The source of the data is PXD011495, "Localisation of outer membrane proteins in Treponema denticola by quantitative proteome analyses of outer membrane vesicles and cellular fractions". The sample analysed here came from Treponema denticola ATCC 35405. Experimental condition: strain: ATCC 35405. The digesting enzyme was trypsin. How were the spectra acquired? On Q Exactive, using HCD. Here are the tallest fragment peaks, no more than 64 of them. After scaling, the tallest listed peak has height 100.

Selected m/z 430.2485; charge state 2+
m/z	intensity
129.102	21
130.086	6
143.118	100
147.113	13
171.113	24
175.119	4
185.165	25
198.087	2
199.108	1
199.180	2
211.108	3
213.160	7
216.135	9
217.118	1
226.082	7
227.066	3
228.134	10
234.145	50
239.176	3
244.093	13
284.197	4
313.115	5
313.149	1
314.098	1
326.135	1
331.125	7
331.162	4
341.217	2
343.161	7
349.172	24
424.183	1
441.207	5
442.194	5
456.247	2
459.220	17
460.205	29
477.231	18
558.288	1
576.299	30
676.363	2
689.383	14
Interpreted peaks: y1-18 (129.102), y1-17 (130.086), a2 (143.118), y1 (147.113), b2 (171.113), int(LV-28) (185.165), int(LV) (213.160), y2-18 (216.135), y2-17 (217.118), int(VQ) (228.134), y2 (234.145), int(QD) (244.093), b3 (284.197), int(QDS-18) (313.115), int(QDS) (331.125), y3-18 (331.162), int(LVQ) (341.217), int(VQD) (343.161), y3 (349.172), int(LVQD) (456.247), y4-18 (459.220), y4-17 (460.205), y4 (477.231), y5-18 (558.288), y5 (576.299), y6 (689.383)
Putative IDs:
1) GLLVQDSK [0.99]
Elemental formula: C37H66N10O13
Calculated mass: 858.4811 Da
Cleavages seen: 6 of 7
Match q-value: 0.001
Source protein: Antigen, putative (TDE_2699, Q73J77)
Position in protein: 526-533
Organism: Treponema denticola